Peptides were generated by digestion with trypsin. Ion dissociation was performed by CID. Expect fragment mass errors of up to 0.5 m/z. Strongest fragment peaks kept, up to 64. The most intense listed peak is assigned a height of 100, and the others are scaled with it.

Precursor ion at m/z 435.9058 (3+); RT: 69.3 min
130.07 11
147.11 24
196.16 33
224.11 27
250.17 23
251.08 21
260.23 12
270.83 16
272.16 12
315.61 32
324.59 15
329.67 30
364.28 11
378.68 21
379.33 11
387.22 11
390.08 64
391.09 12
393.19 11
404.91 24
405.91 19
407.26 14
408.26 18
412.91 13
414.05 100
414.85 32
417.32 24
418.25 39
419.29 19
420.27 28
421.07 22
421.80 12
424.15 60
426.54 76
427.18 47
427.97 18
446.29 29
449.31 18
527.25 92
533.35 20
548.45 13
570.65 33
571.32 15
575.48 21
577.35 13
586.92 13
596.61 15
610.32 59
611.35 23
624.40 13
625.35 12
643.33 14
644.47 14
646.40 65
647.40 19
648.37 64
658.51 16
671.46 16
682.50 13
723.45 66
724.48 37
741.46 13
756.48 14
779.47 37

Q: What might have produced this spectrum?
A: GRTVIMDLC(cam)IK 99%

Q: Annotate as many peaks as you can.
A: {"147.11": "y_1", "196.16": "b_2-H2O", "260.23": "y_2", "329.67": "b_6^2+", "387.22": "b_7^2+", "390.08": "y_6^2+", "420.27": "y_3", "527.25": "b_5", "533.35": "y_4", "648.37": "y_5", "658.51": "b_6", "779.47": "y_6"}

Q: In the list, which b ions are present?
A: b5, b6 and b7.